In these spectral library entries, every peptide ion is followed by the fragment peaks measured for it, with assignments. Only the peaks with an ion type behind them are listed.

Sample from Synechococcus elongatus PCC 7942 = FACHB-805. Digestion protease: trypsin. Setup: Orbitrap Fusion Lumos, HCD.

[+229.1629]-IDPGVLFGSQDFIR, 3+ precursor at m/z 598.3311
112.087 28 R-NH3 immonium
120.081 999 F immonium
158.092 56 y1-NH3+
175.119 388 y1+
177.102 27 int. FG-CO
205.097 36 int. FG
213.088 33 int. DP
230.170 127 whole tag
244.093 52 int. QD
271.176 35 y2-NH3+
288.203 51 y2+
315.259 59 a1+
331.125 30 int. SQD
343.254 174 b1+
435.273 88 y3+
458.281 340 b2+
550.299 56 y4+
555.333 28 b3+
584.363 35 a4+
612.356 463 b4+
678.357 37 y5+
683.429 193 a5+
711.424 487 b5+
765.388 82 y6+
822.410 385 y7+
824.506 139 b6+
969.478 265 y8+
1082.563 57 y9+
Conf.: 99%

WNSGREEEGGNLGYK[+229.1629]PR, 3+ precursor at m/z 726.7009
112.087 77 R-NH3 immonium
136.076 133 Y immonium
158.093 62 y1-NH3+
159.092 875 W immonium
175.119 339 y1+
230.170 999 whole tag
255.145 171 y2-NH3+
272.172 288 y2+
284.103 138 b2-NH3+
301.130 66 b2+
425.261 71 y5++
481.803 59 y6++
578.351 143 int. GYK[+229.1629]
595.846 177 y9++
600.240 48 b11-NH3++
612.404 68 y3-NH3+
626.661 59 y15+++
626.994 86 y15+++ isotope
660.367 100 y10++
720.697 142 precursor-H2O+++
721.028 320 precursor-NH3+++
724.890 103 y11++
775.464 48 y4-NH3+
789.410 115 y12++
789.910 185 y12++ isotope
792.495 44 y4+
832.488 137 y5-NH3+
849.514 178 y5+
859.373 48 b7+
887.456 72 y14-NH3++
930.972 183 y15-NH3++
939.489 62 y15++
939.982 82 y15++ isotope
953.964 90 b15++
962.598 47 y6+
987.996 127 y16-NH3++
988.412 62 b8+
996.512 113 y16++
1102.454 85 b10+
1216.498 175 b11+
Conf.: 99%

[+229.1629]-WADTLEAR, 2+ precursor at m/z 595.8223
112.087 122 R-NH3 immonium
157.108 36 y1-H2O+
158.093 216 y1-NH3+
159.091 47 W immonium
173.092 31 int. EA-CO
175.119 805 y1+
187.144 39 int. TL-CO
197.129 21 int. TL-H2O
201.088 30 int. EA
215.139 35 int. TL
229.130 207 y2-NH3+
230.171 817 whole tag
246.156 999 y2+
288.120 51 int. ADT
358.173 50 y3-NH3+
375.200 51 y3+
388.255 145 a1+
401.203 22 int. ADTL
416.252 136 b1+
459.293 28 a2+
487.288 98 b2+
488.283 79 y4+
586.819 57 precursor-H2O++
589.331 620 y5+
602.314 558 b3+
675.366 42 a4+
685.353 49 b4-H2O+
687.331 26 y6-NH3+
703.361 446 b4+
775.395 362 y7+
788.450 66 a5+
798.436 26 b5-H2O+
816.448 235 b5+
917.494 88 a6+
945.488 332 b6+
Conf.: 99%